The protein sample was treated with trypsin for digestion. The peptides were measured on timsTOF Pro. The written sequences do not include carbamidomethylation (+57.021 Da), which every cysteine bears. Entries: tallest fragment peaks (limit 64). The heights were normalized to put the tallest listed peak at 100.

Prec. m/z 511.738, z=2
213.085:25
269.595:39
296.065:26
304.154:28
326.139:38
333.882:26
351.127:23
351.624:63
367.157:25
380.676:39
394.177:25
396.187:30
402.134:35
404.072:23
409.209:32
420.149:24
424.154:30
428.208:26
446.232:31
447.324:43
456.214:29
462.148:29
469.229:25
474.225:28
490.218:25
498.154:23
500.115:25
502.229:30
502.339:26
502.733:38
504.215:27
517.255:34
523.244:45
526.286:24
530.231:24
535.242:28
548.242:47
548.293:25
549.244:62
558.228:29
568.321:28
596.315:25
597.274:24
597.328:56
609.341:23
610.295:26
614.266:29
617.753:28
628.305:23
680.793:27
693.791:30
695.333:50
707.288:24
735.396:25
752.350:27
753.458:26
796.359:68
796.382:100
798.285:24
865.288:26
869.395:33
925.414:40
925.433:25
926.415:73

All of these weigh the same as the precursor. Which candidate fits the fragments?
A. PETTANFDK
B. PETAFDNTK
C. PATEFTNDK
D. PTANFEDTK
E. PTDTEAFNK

Answer: A
Compare the matched b and y ions: 6 for A, 3 for B, 1 for C, 1 for D and 1 for E.

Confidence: 98%
Fragment ions:
409.21: y3
523.24: y4
695.33: y6
796.38: y7
925.43: y8
614.27: b6
502.73: precursor-18^2